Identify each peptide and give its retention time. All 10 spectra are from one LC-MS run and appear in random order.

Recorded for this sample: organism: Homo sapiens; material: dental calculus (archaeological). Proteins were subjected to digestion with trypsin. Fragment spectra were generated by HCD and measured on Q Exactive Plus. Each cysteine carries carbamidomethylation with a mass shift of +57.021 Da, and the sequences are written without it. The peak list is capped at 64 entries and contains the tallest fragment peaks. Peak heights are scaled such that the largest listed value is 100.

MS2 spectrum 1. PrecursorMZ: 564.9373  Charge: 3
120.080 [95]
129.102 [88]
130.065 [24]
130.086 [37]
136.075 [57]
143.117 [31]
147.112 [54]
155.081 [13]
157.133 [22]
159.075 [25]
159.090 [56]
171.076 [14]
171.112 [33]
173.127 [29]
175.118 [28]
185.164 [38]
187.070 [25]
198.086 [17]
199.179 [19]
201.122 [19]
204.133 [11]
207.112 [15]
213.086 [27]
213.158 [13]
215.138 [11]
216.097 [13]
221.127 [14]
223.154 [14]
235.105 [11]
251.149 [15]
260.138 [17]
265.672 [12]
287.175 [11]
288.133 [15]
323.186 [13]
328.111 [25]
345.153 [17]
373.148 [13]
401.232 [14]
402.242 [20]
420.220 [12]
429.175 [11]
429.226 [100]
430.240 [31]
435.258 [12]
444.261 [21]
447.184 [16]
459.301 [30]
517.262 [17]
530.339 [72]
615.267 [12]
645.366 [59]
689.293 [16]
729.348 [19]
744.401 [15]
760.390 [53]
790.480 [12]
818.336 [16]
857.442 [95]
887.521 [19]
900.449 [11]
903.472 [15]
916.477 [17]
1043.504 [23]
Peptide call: QSFTWGEPDDAGVRK
Confidence in the match: 0.99
Close rivals: none
Interpreted peaks:
y1: 147.112
y4: 459.301
y5: 530.339
y5^2: 265.672
y6: 645.366
y6^2: 323.186
y7: 760.390
y8: 857.442
y8^2: 429.226
y10: 1043.504
b2: 216.097
y1-18: 129.102
y1-17: 130.086
y8-18^2: 420.220
b2-18: 198.086
b3-18: 345.153
b4-17: 447.184
b7-18: 818.336
int(GE-28): 159.075
int(GE): 187.070
int(SF-28): 207.112
int(PD): 213.086
int(SF): 235.105
int(TW-28): 260.138
int(TW): 288.133
int(PDD): 328.111
int(WGE): 373.148
immonium F: 120.080
immonium W: 159.090
tR = 60.4 min

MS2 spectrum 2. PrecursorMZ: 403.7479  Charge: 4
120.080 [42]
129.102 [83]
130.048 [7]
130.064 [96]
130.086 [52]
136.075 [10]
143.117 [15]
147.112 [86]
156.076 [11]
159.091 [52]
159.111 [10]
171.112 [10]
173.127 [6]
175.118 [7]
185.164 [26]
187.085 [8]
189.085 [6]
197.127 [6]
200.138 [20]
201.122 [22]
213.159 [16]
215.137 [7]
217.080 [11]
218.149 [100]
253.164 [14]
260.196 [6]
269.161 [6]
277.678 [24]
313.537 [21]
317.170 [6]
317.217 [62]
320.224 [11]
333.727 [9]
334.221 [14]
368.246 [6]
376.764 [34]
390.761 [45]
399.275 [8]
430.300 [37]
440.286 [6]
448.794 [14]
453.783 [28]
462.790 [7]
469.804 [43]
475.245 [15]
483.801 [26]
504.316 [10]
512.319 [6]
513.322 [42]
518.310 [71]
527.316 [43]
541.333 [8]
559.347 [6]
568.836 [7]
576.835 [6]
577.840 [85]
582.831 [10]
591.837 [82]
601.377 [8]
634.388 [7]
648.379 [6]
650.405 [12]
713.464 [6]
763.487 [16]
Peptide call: LRAGRLLWSELVAK
Confidence in the match: 0.99
Close rivals: none
Interpreted peaks:
y1: 147.112
y2: 218.149
y3: 317.217
y3^2: 159.111
y4: 430.300
y5: 559.347
b5^2: 277.678
b6^2: 334.221
b7^2: 390.761
b8^2: 483.801
b9^2: 527.316
b10^2: 591.837
b11^2: 648.379
y1-18: 129.102
y1-17: 130.086
y2-18: 200.138
y2-17: 201.122
y5-18: 541.333
b2-17: 253.164
b6-17: 650.405
b7-17: 763.487
b9-18^2: 518.310
b10-18^2: 582.831
int(VA-28): 143.117
int(VA): 171.112
int(LV-28): 185.164
int(SE-28): 189.085
int(LV): 213.159
int(SE): 217.080
immonium W: 159.091
tR = 89.9 min

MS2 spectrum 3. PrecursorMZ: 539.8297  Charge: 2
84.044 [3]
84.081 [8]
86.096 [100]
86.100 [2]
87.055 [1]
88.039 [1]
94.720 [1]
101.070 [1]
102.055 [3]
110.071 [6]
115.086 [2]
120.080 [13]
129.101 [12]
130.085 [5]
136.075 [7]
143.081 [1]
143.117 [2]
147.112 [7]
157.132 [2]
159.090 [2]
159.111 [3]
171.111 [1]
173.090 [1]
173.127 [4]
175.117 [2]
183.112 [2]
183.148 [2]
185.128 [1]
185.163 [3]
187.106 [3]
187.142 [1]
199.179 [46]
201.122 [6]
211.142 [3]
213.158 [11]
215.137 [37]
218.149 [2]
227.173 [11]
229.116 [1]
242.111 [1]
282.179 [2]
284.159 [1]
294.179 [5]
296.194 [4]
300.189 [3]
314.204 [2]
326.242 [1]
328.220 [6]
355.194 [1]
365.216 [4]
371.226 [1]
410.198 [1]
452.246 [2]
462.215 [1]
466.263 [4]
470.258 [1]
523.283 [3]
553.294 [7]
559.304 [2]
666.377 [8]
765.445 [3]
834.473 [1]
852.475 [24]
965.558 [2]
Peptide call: IISVLSTAFK
Confidence in the match: 0.99
Close rivals: none
Interpreted peaks:
y1: 147.112
y2: 294.179
y3: 365.216
y4: 466.263
y5: 553.294
y6: 666.377
y7: 765.445
y8: 852.475
y9: 965.558
b2: 227.173
b3: 314.204
y1-18: 129.101
y1-17: 130.085
y8-18: 834.473
b3-18: 296.194
a2: 199.179
int(SV-28): 159.111
int(TA): 173.090
int(IS-28): 173.127
int(IS-18): 183.112
int(VL-28): 185.163
int(SV): 187.106
int(IS): 201.122
int(VL): 213.158
int(ISV-18): 282.179
int(ISV): 300.189
immonium K-17: 84.081
immonium L/I: 86.096
immonium F: 120.080
tR = 96.9 min

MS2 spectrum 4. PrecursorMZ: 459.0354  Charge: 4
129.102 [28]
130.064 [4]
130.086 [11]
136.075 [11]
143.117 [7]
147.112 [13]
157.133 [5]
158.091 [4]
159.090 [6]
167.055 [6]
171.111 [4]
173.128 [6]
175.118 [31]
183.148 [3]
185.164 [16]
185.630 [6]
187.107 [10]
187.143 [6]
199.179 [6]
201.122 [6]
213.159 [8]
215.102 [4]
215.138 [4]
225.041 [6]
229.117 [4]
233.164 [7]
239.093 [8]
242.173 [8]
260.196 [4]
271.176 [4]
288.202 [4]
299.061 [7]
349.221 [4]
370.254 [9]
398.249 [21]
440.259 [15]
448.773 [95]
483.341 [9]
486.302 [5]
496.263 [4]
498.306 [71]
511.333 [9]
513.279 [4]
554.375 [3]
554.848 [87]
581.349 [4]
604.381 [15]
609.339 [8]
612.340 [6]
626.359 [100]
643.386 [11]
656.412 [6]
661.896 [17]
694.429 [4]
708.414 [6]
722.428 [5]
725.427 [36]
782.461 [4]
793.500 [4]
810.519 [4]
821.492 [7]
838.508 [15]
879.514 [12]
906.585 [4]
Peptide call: ARGLIDVLVPRGGAGLIR
Confidence in the match: 0.99
Close rivals: none
Interpreted peaks:
y1: 175.118
y2: 288.202
y7: 643.386
y9^2: 448.773
y10^2: 498.306
y11^2: 554.848
y12^2: 604.381
y13^2: 661.896
b4: 398.249
b5: 511.333
b6: 626.359
b7: 725.427
b8: 838.508
y1-17: 158.091
y2-17: 271.176
y8-17: 782.461
y9-17: 879.514
y9-17^2: 440.259
b8-17: 821.492
a4: 370.254
a5: 483.341
a8: 810.519
int(GL-28): 143.117
int(GL): 171.111
int(VL-28): 185.164
int(DV-28): 187.107
int(ID-28): 201.122
int(VL): 213.159
int(DV): 215.102
int(ID): 229.117
int(PRGGAG): 496.263
tR = 101.1 min

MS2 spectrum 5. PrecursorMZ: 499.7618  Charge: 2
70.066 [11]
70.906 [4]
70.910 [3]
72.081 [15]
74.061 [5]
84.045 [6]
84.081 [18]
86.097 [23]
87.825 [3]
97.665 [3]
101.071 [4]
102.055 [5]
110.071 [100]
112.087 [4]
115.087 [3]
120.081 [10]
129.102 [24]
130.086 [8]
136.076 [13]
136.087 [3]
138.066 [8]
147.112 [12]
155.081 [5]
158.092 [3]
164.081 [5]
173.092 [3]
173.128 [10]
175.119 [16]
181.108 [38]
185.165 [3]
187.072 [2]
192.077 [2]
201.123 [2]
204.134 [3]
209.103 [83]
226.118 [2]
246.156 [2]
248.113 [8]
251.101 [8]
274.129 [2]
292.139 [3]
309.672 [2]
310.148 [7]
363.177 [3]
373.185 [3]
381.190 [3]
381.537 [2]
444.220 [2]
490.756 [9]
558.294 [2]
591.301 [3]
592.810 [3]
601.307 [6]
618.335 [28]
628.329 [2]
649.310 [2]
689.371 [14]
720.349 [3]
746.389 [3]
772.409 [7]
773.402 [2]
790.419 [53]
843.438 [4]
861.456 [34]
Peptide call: HATAPGFAAR
Confidence in the match: 0.99
Close rivals: none
Interpreted peaks:
y1: 175.119
y2: 246.156
y6: 618.335
y6^2: 309.672
y7: 689.371
y8: 790.419
y9: 861.456
b2: 209.103
b3: 310.148
b4: 381.190
y1-17: 158.092
y6-17: 601.307
y8-18: 772.409
y9-18: 843.438
b3-18: 292.139
b4-18: 363.177
a2: 181.108
p-18^2: 490.756
int(PG): 155.081
int(AT): 173.092
int(APG): 226.118
int(APGF): 373.185
int(PGFAA): 444.220
immonium P: 70.066
immonium T: 74.061
immonium H: 110.071
immonium R-17: 112.087
immonium F: 120.081
tR = 24.1 min

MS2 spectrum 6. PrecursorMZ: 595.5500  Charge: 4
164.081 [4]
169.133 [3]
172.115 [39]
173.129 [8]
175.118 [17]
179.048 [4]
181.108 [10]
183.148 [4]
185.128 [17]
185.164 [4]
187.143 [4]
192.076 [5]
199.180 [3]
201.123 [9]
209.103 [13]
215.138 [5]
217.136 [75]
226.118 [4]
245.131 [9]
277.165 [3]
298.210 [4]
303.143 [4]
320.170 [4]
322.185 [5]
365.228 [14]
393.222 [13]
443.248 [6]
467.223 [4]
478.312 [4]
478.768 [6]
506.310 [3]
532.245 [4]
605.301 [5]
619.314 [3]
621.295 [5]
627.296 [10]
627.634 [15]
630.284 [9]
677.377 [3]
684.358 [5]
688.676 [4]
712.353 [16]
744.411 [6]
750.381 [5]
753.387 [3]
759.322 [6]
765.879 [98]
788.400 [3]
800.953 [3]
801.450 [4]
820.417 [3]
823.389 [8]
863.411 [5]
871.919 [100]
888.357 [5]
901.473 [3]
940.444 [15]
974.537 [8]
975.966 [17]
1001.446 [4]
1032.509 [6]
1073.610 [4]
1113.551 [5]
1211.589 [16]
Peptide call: MIALAHPDYRPLLEEYYER
Confidence in the match: 0.99
Close rivals: none
Interpreted peaks:
y1: 175.118
y3: 467.223
y4: 630.284
y5: 759.322
y7: 1001.446
y9: 1211.589
y11^2: 765.879
y12^2: 823.389
y13^2: 871.919
y14^2: 940.444
y14^3: 627.296
y15^2: 975.966
y16^2: 1032.509
y16^3: 688.676
y17^3: 712.353
b2: 245.131
y13-17^2: 863.411
a2: 217.136
int(AH-28): 181.108
int(IA): 185.128
int(AH): 209.103
int(IAL): 298.210
int(YR): 320.170
int(LAH): 322.185
int(ALAH): 393.222
int(PDYR): 532.245
y14^3 isotope: 627.634
tR = 100.6 min

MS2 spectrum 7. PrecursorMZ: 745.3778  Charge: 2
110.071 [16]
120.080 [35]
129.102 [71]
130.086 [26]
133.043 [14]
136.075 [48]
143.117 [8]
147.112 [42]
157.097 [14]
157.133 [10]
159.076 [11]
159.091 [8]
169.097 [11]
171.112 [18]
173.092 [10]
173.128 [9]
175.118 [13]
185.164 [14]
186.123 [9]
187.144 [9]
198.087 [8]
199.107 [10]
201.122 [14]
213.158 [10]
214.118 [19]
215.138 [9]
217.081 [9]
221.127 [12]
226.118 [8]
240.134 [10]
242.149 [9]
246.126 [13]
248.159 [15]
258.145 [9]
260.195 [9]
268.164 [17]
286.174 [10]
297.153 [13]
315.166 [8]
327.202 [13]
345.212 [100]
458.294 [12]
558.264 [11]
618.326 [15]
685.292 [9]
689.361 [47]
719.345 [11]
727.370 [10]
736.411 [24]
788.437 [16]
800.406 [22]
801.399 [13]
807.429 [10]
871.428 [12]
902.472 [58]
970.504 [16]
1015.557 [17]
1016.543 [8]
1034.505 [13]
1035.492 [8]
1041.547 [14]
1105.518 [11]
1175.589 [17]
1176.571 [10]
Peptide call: VGGTCINVACIPTK
Confidence in the match: 0.99
Close rivals: none
Interpreted peaks:
y1: 147.112
y2: 248.159
y3: 345.212
y4: 458.294
y5: 618.326
y6: 689.361
y7: 788.437
y8: 902.472
y9: 1015.557
y10: 1175.589
b2: 157.097
b3: 214.118
b4: 315.166
y1-17: 130.086
y3-18: 327.202
b4-18: 297.153
b7-17: 685.292
a2: 129.102
a3: 186.123
int(VA-28): 143.117
int(GT): 159.076
int(VA): 171.112
int(PT): 199.107
immonium C(cam): 133.043
tR = 72.8 min

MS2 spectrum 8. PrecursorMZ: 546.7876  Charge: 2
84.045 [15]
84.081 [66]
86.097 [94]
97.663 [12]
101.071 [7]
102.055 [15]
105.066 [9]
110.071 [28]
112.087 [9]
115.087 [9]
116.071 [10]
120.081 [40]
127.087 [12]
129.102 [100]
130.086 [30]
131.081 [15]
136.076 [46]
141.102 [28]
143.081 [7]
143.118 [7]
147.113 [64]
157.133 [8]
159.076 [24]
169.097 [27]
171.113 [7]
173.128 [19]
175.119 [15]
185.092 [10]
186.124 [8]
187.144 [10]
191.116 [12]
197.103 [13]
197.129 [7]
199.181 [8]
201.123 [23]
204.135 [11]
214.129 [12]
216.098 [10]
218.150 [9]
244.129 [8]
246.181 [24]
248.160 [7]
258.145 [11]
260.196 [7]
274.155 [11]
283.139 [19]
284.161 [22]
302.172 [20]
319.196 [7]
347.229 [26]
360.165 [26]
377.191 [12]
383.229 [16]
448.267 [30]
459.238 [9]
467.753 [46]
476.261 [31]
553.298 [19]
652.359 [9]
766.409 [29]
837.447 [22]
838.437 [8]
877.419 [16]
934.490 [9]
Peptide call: ASPANVYAATK
Confidence in the match: 0.99
Close rivals: none
Interpreted peaks:
y1: 147.113
y2: 248.160
y3: 319.196
y5: 553.298
y7: 766.409
y8: 837.447
y9: 934.490
y9^2: 467.753
b2: 159.076
y1-18: 129.102
y1-17: 130.086
y3-17: 302.172
y9-17^2: 459.238
a2: 131.081
int(AAT): 244.129
int(PAN): 283.139
immonium K-17: 84.081
immonium Y: 136.076
tR = 32.6 min

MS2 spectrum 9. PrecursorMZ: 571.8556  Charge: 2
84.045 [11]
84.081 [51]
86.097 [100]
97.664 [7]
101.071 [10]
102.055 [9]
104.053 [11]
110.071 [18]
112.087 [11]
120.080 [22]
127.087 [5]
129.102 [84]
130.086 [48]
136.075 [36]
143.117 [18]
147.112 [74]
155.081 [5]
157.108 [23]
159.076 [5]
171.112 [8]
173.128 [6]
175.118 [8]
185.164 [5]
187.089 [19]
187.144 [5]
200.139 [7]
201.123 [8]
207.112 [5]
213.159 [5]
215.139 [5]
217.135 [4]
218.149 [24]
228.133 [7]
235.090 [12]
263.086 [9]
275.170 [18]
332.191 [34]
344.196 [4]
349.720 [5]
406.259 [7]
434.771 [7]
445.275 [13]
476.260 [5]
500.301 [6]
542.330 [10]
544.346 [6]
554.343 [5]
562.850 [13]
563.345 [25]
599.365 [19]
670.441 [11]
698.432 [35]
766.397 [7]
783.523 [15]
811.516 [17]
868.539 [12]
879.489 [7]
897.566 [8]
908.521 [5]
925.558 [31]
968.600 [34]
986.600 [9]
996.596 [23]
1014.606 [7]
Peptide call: RPFVVVLGGAK
Confidence in the match: 0.99
Close rivals: none
Interpreted peaks:
y1: 147.112
y2: 218.149
y3: 275.170
y4: 332.191
y5: 445.275
y6: 544.346
y10: 986.600
b4: 500.301
b5: 599.365
b6: 698.432
b6^2: 349.720
b7: 811.516
b7^2: 406.259
b8: 868.539
b8^2: 434.771
b9: 925.558
b10: 996.596
y1-18: 129.102
y1-17: 130.086
y2-18: 200.139
y2-17: 201.123
a6: 670.441
a7: 783.523
a9: 897.566
a10: 968.600
p-18^2: 562.850
p-17^2: 563.345
int(LG-28): 143.117
int(LG): 171.112
int(VL-28): 185.164
int(VL): 213.159
int(LGG): 228.133
int(PFV): 344.196
int(PFVVV): 542.330
immonium K-17: 84.081
immonium L/I: 86.097
immonium R-17: 112.087
immonium F: 120.080
tR = 68.4 min

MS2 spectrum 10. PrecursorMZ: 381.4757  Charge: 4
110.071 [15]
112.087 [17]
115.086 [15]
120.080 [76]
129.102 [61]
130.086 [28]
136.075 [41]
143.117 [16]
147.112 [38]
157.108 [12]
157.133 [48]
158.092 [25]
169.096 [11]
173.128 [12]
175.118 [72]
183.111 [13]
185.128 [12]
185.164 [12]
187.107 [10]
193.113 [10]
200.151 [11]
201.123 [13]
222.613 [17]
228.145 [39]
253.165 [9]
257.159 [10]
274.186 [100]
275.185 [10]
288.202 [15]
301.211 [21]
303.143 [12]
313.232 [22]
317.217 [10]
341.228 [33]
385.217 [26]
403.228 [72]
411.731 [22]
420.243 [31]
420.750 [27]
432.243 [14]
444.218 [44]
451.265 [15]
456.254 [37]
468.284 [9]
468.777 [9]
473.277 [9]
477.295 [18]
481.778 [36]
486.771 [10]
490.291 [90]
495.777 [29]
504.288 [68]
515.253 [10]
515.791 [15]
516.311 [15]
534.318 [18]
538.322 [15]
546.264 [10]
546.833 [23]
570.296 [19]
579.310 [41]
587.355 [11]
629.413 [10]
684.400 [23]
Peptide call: RALDNIRPALEVR
Confidence in the match: 0.99
Close rivals: none
Interpreted peaks:
y1: 175.118
y2: 274.186
y3: 403.228
y4: 516.311
y6: 684.400
y7^2: 420.750
y8^2: 477.295
y9^2: 534.318
b2: 228.145
b3: 341.228
b4: 456.254
b5: 570.296
b7^2: 420.243
b9^2: 504.288
y1-18: 157.108
y1-17: 158.092
y2-17: 257.159
y3-18: 385.217
y3-18^2: 193.113
b7-17^2: 411.731
b9-17^2: 495.777
a2: 200.151
a3: 313.232
int(AL-28): 157.133
int(PA): 169.096
int(AL): 185.128
immonium R-17: 112.087
tR = 62.1 min